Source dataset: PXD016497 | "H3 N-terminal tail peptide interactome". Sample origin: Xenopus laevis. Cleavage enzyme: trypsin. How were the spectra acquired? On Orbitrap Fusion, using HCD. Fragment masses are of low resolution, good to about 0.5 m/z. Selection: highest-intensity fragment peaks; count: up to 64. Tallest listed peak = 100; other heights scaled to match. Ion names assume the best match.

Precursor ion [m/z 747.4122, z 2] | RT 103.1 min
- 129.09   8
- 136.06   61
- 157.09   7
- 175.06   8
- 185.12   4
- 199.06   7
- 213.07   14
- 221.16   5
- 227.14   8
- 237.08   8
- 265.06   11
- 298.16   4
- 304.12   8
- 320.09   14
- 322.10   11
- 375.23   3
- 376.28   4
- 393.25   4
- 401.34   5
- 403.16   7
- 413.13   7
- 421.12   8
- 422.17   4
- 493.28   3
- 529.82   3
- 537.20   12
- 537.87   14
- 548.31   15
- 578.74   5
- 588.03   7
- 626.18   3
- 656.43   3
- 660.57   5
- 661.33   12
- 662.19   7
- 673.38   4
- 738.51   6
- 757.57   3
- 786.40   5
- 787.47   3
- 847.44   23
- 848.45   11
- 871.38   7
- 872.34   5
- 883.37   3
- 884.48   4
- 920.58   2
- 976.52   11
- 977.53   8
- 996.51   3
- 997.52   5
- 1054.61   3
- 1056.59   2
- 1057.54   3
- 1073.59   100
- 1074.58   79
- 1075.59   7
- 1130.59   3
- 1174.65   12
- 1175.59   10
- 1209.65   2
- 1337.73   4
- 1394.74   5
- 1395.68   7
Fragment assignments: 175.06 = y1; 401.34 = y3; 548.31 = y4; 661.33 = y5; 847.44 = y6; 976.52 = y7; 1073.59 = y8; 537.20 = y8^2+; 1174.65 = y9; 588.03 = y9^2+; 1337.73 = y10; 1394.74 = y11; 320.09 = b3; 421.12 = b4; 1056.59 = y8-NH3; 403.16 = b4-H2O; 129.09 = a2; 393.25 = a4; 738.51 = p-H2O^2+; 136.06 = Y immonium; 662.19 = y5 13C; 848.45 = y6 13C; 977.53 = y7 13C; 1074.58 = y8 13C; 1175.59 = y9 13C
Top hit: VGYTPEWIFLLR, probability 0.99
Mods: none | Elemental formula: C74H108N16O17 | Precursor mass error: +1.3 ppm | Bond coverage: 10 of 11 | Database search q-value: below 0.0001 | Species: Xenopus laevis | Measured neutral mass: 1492.810 Da